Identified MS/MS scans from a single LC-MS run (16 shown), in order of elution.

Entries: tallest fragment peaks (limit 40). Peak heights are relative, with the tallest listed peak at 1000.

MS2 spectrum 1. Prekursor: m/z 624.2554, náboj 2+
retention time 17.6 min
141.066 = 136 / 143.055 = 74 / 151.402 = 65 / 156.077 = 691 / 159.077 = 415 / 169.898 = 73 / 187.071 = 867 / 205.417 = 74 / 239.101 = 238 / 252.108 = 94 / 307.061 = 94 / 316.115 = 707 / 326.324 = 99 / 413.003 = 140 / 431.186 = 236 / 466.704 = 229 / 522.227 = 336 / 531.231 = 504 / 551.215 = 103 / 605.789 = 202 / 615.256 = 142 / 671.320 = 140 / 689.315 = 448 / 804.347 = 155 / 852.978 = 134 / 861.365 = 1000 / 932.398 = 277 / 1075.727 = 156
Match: GEEAGDGTHTHH - confident, 99%
Fragment assignments:
861.365	y8
187.071	b2
316.115	b3
156.077	y1
531.231	y10²⁺
689.315	y6
159.077	a2
522.227	y10-H2O²⁺
932.398	y9
431.186	y8²⁺
466.704	y9²⁺
804.347	y7
615.256	p-H2O²⁺

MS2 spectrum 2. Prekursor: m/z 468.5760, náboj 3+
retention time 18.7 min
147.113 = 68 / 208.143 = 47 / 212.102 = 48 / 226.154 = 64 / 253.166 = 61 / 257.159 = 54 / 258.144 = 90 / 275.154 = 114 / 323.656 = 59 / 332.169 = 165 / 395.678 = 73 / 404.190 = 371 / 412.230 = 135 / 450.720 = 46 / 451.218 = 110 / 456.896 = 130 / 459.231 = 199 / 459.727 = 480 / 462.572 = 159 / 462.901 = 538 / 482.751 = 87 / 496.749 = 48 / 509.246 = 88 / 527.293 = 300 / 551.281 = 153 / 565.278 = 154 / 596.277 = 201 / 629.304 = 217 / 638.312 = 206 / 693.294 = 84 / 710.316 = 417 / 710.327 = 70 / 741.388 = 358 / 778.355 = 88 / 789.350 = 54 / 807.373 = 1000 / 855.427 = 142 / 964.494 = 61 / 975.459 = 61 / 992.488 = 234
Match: LREQVDNHHQK - confident, 99%
Fragment assignments:
462.901	p-NH3³⁺
741.388	b6
527.293	b4
992.488	b8
629.304	b10²⁺
332.169	y5²⁺
462.572	p-H2O³⁺
565.278	b9²⁺
855.427	b7
412.230	y3
258.144	y2-NH3
778.355	y6
147.113	y1
964.494	a8
975.459	b8-NH3
253.166	b2-NH3
323.656	y5-NH3²⁺
257.159	y2-H2O
496.749	b8²⁺
Likely also present: KPNSGYGGR [z=2] - b2 226.154, y5 509.246, y6 596.277, y7 710.316, y8 807.373

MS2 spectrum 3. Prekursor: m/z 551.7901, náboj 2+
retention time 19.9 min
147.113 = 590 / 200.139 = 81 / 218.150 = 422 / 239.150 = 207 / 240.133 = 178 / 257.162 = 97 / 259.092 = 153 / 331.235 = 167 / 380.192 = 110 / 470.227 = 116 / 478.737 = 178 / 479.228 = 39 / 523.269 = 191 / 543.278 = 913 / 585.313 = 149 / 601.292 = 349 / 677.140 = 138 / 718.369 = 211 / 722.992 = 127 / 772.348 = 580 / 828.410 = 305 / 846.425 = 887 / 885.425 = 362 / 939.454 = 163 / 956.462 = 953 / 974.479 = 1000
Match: KQQEEELAK - confident, 99%
Fragment assignments:
974.479	y8
956.462	b8
543.278	p-NH3²⁺
846.425	y7
147.113	y1
772.348	b6
218.150	y2
885.425	b7
828.410	y7-H2O
718.369	y6
239.150	b2-H2O
478.737	b8²⁺
240.133	b2-NH3
331.235	y3
939.454	b8-NH3
259.092	int(EE)
470.227	b8-NH3²⁺
257.162	b2
200.139	y2-H2O
479.228	y8-NH3²⁺

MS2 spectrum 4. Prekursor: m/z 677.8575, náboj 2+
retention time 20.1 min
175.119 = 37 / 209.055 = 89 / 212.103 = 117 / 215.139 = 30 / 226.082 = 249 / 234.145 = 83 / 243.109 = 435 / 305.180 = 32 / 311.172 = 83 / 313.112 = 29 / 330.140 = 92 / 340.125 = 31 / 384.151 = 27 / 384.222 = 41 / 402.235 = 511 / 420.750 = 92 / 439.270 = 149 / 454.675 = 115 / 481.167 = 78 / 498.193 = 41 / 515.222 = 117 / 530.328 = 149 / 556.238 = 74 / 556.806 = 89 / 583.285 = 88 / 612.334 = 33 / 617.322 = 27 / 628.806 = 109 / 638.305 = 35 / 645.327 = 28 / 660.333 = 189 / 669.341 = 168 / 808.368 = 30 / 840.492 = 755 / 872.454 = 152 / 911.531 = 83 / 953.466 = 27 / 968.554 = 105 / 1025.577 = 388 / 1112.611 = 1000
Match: NQSGGAPNVKPASK - confident, 99%
Fragment assignments:
1112.611	y12
840.492	y8
402.235	y4
243.109	b2
1025.577	y11
226.082	b2-NH3
669.341	p-NH3²⁺
530.328	y5
439.270	int(PNVK)
212.103	int(PN)
515.222	b6
968.554	y10
330.140	b3
420.750	y8²⁺
556.806	y12²⁺
311.172	int(PNV)
911.531	y9
234.145	y2
498.193	b6-NH3
384.222	y4-H2O
305.180	y3
808.368	b9-NH3
313.112	b3-NH3
953.466	b10

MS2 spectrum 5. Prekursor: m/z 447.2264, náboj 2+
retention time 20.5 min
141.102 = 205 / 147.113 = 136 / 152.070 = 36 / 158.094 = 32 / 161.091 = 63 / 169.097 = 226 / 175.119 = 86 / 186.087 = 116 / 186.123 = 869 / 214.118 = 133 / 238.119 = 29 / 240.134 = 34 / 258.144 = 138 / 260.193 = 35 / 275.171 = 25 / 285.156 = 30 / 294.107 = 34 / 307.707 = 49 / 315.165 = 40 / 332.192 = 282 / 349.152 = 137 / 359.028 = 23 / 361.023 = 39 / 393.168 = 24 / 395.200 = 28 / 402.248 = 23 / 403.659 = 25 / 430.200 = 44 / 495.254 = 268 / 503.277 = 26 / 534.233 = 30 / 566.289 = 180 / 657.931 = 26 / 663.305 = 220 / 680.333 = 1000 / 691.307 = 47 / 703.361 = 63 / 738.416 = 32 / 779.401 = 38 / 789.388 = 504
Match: NVNAYGQK - confident, 99%
Fragment assignments:
680.333	y6
186.123	a2
332.192	y3
495.254	y4
663.305	y6-NH3
566.289	y5
258.144	y2-NH3
147.113	y1
214.118	b2
186.087	int(NA)
315.165	y3-NH3
779.401	y7
285.156	int(VNA)
275.171	y2

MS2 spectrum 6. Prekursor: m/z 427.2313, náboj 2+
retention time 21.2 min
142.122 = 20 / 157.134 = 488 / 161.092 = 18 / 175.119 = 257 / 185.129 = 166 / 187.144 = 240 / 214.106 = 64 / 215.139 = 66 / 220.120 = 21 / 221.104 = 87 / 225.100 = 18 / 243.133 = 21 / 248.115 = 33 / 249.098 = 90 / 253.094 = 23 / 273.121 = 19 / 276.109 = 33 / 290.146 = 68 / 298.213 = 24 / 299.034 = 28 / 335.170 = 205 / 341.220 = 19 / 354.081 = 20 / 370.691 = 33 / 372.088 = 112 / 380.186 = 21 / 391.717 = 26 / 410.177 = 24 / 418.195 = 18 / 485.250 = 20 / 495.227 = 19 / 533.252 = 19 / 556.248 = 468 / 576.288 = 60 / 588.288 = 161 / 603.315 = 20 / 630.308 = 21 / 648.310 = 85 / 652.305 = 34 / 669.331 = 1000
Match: AILEHDR - probable, 95%
Fragment assignments:
669.331	y5
157.134	a2
556.248	y4
175.119	y1
335.170	y5²⁺
185.129	b2
290.146	y2
215.139	int(LE-CO)
652.305	y5-NH3
410.177	y3-NH3
298.213	b3
253.094	int(HD)
243.133	int(LE)
273.121	y2-NH3
225.100	int(HD-CO)

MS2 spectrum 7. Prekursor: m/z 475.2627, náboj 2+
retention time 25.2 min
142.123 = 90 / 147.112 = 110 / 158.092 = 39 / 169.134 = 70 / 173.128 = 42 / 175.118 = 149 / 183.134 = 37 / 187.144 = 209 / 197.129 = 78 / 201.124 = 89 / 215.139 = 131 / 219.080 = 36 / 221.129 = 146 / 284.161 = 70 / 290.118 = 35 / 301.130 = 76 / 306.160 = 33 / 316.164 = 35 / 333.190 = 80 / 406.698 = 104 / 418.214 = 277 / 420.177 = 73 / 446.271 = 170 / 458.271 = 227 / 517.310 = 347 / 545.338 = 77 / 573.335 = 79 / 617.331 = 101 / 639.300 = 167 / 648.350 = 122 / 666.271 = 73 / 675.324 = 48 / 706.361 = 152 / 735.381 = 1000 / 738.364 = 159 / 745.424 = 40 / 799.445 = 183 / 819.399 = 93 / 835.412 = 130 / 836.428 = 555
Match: ITSMAIASR - confident, 99%
Fragment assignments:
735.381	y7
836.428	y8
517.310	y5
187.144	a2
446.271	y4
175.118	y1
215.139	b2
648.350	y6
617.331	b6
819.399	y8-NH3
333.190	y3
197.129	b2-H2O
284.161	b3-H2O
158.092	y1-NH3
219.080	int(SM)
316.164	y3-NH3
290.118	int(SMA)

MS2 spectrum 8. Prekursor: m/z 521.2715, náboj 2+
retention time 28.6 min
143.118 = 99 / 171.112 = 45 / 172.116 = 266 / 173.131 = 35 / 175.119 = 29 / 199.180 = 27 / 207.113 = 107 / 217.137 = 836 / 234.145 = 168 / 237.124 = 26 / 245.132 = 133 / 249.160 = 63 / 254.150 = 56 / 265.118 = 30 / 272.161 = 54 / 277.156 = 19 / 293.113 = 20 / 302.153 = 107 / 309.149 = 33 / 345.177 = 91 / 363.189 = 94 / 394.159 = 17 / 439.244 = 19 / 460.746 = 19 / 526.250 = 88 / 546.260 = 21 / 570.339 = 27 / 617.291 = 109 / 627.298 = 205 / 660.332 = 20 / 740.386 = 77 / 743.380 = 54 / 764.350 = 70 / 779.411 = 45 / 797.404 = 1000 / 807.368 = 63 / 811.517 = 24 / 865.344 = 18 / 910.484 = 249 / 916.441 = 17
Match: MLGLTYESK - confident, 99%
Fragment assignments:
797.404	y7
217.137	a2
910.484	y8
627.298	y5
234.145	y2
245.132	b2
302.153	b3
143.118	int(LG-CO)
363.189	y3
345.177	y3-H2O
526.250	y4
740.386	y6
254.150	int(GLT-H2O)
272.161	int(GLT)
171.112	int(LG)
265.118	int(TY)
237.124	int(TY-CO)
293.113	int(YE)
394.159	int(TYE)

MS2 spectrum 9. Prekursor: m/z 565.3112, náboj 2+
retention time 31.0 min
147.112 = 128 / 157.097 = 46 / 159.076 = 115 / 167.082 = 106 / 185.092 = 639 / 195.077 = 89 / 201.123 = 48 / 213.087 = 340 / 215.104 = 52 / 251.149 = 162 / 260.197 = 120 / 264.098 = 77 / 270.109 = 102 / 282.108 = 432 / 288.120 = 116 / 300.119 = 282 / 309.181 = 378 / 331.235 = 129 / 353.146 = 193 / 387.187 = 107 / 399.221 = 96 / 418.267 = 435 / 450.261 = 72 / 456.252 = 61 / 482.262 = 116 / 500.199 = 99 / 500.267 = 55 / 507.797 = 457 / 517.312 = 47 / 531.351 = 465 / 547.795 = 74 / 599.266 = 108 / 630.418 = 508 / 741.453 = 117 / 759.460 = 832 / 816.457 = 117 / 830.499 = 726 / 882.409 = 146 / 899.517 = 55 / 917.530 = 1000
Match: DPSAEVISALK - confident, 99%
Fragment assignments:
917.530	y9
759.460	y7
830.499	y8
185.092	a2
630.418	y6
531.351	y5
507.797	y10²⁺
418.267	y4
282.108	b3-H2O
213.087	b2
300.119	b3
353.146	b4-H2O
331.235	y3
147.112	y1
260.197	y2
741.453	y7-H2O
288.120	int(SAE)
159.076	int(SA)
599.266	b6
387.187	int(SAEV)
270.109	int(SAE-H2O)
500.199	b5
195.077	b2-H2O
450.261	y9-H2O²⁺
899.517	y9-H2O
201.123	int(IS)

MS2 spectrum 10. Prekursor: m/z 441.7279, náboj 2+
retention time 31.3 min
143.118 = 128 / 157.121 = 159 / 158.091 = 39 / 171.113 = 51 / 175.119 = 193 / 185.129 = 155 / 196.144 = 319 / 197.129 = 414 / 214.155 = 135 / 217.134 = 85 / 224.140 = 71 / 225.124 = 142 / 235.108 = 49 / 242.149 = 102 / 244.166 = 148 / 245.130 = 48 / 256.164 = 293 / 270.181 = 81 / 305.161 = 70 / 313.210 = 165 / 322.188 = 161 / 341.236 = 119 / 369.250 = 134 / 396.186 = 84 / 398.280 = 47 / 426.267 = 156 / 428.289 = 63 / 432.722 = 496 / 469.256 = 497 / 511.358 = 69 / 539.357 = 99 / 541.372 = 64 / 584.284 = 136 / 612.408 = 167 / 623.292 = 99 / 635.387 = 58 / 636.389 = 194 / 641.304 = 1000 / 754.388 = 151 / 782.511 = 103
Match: QLGDFFR - confident, 99%
Fragment assignments:
641.304	y5
469.256	y3
432.722	p-H2O²⁺
175.119	y1
322.188	y2
754.388	y6
225.124	b2-NH3
584.284	y4
214.155	a2
143.118	int(LG-CO)
242.149	b2
623.292	y5-H2O
396.186	b4-H2O
224.140	b2-H2O
305.161	y2-NH3
171.113	int(LG)
158.091	y1-NH3
Likely also present: VGLALALKP [z=2] - y2 244.166, b3 270.181, y4 428.289, y5 541.372, y6 612.408, y8 782.511

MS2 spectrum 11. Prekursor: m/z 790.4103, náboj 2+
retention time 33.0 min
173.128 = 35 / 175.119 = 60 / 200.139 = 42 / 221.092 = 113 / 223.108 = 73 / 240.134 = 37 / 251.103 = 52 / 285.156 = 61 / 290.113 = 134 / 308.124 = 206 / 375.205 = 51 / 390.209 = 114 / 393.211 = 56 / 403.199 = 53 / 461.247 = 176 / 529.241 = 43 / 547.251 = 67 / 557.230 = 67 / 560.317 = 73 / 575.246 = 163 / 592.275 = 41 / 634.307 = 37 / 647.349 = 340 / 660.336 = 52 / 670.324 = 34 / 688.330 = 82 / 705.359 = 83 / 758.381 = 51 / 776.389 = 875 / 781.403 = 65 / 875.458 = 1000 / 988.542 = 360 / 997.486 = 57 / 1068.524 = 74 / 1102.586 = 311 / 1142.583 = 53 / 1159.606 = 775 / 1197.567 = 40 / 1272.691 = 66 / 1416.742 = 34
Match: YGSLGNLVESVASQR - confident, 99%
Fragment assignments:
875.458	y8
776.389	y7
1159.606	y11
988.542	y9
647.349	y6
1102.586	y10
308.124	b3
461.247	y4
575.246	b6-NH3
290.113	b3-H2O
390.209	y3
221.092	b2
705.359	b7
688.330	b7-NH3
560.317	y5
1272.691	y12
781.403	p-H2O²⁺
285.156	int(LGN)
175.119	y1
403.199	b4-H2O
1142.583	y11-NH3
758.381	y7-H2O
592.275	b6
1416.742	y14

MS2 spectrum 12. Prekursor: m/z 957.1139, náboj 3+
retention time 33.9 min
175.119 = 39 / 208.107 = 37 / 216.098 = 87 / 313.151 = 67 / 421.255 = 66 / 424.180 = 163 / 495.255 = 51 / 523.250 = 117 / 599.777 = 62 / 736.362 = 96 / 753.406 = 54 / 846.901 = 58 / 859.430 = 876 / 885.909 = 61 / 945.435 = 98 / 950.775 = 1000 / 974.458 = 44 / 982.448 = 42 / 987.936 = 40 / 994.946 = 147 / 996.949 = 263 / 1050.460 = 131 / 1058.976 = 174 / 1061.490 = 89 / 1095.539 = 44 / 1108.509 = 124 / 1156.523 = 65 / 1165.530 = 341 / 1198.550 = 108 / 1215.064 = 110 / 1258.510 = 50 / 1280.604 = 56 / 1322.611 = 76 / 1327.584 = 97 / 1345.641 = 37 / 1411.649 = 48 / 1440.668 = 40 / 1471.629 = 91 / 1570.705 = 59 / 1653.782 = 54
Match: QPSQVNVQSMAQMIEHSDPPEDVFR - confident, 99%
Fragment assignments:
859.430	y7
1165.530	y20²⁺
996.949	b18-H2O²⁺
1058.976	y18²⁺
424.180	b4-NH3
994.946	y17²⁺
1050.460	y18-NH3²⁺
1108.509	y19²⁺
523.250	b5-NH3
1215.064	y21²⁺
1198.550	y10
1327.584	y11
736.362	b7-NH3
1061.490	y9
216.098	int(SQ)
1322.611	y23²⁺
313.151	b3
421.255	y3
1156.523	y20-H2O²⁺
599.777	y10²⁺
885.909	y15²⁺
1280.604	b12-H2O
1653.782	b15-H2O
1411.649	b13-H2O
974.458	y8
1440.668	y12
175.119	y1
208.107	b2-H2O

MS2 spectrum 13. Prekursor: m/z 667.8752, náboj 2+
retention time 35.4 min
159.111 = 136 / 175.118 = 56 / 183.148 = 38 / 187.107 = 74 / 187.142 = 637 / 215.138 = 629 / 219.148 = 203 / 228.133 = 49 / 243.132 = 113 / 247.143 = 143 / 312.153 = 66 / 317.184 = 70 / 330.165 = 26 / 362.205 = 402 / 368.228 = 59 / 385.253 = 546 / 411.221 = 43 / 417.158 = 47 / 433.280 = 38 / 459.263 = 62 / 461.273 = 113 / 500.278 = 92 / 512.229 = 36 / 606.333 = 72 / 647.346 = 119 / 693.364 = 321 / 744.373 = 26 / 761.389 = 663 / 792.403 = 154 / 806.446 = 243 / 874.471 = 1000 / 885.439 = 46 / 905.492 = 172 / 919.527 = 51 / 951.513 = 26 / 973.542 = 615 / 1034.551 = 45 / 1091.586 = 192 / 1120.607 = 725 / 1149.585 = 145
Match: TLFVINFDPIR - confident, 99%
Fragment assignments:
874.471	y7
1120.607	y9
761.389	y6
187.142	a2
215.138	b2
973.542	y8
385.253	y3
362.205	b3
219.148	int(FV-CO)
247.143	int(FV)
647.346	y5
461.273	b4
500.278	y4
368.228	y3-NH3
175.118	y1
228.133	int(IN)
433.280	a4

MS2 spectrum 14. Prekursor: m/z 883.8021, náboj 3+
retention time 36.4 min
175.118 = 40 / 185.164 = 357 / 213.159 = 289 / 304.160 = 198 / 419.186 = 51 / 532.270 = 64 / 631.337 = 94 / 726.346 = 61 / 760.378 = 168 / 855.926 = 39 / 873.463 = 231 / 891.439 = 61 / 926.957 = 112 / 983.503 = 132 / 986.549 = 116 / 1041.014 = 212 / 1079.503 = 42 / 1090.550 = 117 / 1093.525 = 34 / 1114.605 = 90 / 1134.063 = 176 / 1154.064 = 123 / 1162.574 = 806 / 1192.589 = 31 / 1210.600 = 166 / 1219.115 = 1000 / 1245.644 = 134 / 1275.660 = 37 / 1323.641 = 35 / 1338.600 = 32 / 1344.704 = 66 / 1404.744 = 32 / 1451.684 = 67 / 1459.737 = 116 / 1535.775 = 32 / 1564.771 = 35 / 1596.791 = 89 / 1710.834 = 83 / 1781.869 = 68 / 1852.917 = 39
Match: VIIGSVDLAANHDVMQIIEVLDER - confident, 99%
Fragment assignments:
1219.115	y22²⁺
1162.574	y21²⁺
185.164	a2
213.159	b2
873.463	y7
1041.014	y18²⁺
304.160	y2
1134.063	y20²⁺
760.378	y6
1210.600	y22-NH3²⁺
1245.644	y10
983.503	y17²⁺
1154.064	y21-NH3²⁺
1090.550	y19²⁺
986.549	y8
1459.737	y12
926.957	y16²⁺
631.337	y5
1114.605	y9
1596.791	y13
1710.834	y14
1781.869	y15
1344.704	y11
532.270	y4
891.439	y15²⁺
419.186	y3
175.118	y1
1852.917	y16
855.926	y14²⁺
1275.660	y23²⁺
1535.775	b15
1404.744	b14

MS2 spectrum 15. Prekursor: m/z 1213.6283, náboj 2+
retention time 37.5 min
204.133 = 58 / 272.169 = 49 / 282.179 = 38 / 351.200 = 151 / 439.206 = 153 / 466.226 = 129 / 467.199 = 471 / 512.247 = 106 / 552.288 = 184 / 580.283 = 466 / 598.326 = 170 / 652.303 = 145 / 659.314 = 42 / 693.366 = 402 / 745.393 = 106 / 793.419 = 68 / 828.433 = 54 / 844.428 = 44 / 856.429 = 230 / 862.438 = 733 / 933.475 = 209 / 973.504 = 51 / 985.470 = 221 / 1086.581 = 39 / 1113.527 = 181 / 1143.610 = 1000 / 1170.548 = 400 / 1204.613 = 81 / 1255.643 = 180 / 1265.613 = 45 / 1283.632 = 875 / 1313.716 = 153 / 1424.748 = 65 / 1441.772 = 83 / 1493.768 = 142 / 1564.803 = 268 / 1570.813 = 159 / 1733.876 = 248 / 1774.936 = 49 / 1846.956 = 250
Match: (pyro)-QAFHILYEQGIPLAPLWDFGK - confident, 99%
Fragment assignments:
1143.610	y10
1283.632	b11
862.438	y7
467.199	b4
580.283	b5
693.366	b6
1170.548	b10
1564.803	b14
1846.956	y16
1733.876	y15
856.429	b7
985.470	b8
933.475	y8
552.288	a5
1113.527	b9
1255.643	a11
1570.813	y14
439.206	a4
1313.716	y12
351.200	y3
652.303	y5
1493.768	b13
466.226	y4
512.247	int(PLWD)
1441.772	y13
1204.613	p-H2O²⁺
1424.748	y13-NH3
204.133	y2
828.433	a7
1774.936	b16
1265.613	b11-H2O
844.428	y7-H2O
659.314	int(PLWDF)
282.179	int(PLA)

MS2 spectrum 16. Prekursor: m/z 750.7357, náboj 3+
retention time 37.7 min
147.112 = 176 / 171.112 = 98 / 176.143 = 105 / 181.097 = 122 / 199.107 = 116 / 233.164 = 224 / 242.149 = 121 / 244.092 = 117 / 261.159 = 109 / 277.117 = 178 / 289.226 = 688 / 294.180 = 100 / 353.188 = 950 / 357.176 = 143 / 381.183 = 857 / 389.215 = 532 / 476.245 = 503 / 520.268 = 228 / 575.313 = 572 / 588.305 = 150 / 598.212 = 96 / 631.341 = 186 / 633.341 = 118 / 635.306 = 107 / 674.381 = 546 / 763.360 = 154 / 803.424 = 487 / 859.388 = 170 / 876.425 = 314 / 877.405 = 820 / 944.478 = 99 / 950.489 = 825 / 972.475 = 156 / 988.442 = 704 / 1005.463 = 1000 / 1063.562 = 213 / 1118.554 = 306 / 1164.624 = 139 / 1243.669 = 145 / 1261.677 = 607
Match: LFQMINELPTIFEVVSGNAK - confident, 99%
Fragment assignments:
950.489	y9
1261.677	y12
575.313	y6
674.381	y7
389.215	b3
476.245	y5
803.424	y8
876.425	b7
233.164	a2
631.341	y12²⁺
277.117	int(FE)
147.112	y1
972.475	b8-NH3
588.305	int(PTIFE)
1243.669	y12-H2O
357.176	int(INE)
1164.624	y11
181.097	int(PT-H2O)
633.341	b5
244.092	int(NE)
199.107	int(PT)
261.159	b2
171.112	int(PT-CO)

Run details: Material from Arabidopsis thaliana was analysed. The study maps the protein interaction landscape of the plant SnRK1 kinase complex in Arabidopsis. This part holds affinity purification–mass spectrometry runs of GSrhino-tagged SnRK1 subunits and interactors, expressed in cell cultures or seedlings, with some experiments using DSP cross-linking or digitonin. Digestion protease: trypsin.